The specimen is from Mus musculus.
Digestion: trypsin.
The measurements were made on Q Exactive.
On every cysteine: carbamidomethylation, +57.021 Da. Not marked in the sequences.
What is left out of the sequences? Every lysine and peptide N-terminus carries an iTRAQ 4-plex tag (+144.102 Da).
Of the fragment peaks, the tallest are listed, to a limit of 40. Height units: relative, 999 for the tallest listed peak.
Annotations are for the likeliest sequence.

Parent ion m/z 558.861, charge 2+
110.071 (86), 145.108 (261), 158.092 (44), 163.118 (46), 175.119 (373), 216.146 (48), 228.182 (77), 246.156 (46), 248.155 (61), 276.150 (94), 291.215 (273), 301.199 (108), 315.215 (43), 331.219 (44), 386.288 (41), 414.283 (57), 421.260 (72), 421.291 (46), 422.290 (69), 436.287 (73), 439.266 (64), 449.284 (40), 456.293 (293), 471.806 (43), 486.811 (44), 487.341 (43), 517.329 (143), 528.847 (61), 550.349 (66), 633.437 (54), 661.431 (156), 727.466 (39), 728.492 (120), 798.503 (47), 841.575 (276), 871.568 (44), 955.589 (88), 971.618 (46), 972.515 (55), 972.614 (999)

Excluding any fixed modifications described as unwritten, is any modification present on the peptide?
No, there is none to report.

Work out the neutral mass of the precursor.
By the relation M = (m/z − 1.00728) × 2, M is 1115.707 Da.

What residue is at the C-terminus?
The residue is arginine (R).

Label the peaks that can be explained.
175.119: y1; 456.293: y4; 841.575: y6; 145.108: whole tag; 661.431: b3; 728.492: y5; 276.150: b1; 436.287: b5^2; 550.349: precursor-NH3^2; 439.266: y4-NH3; 248.155: a1; 633.437: a3; 421.291: y6^2; 246.156: y2; 158.092: y1-NH3; 871.568: b5; 471.806: b6^2

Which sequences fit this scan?
MLKPLAR
Confidence: 99%

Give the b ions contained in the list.
b1, b3, b5 and b6.

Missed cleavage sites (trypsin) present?
The peptide contains none.

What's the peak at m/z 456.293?
mz=456.293; ion=y4; description=the last 4 residues (PLAR), charge 1+

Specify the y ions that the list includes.
y1, y2, y4, y5 and y6.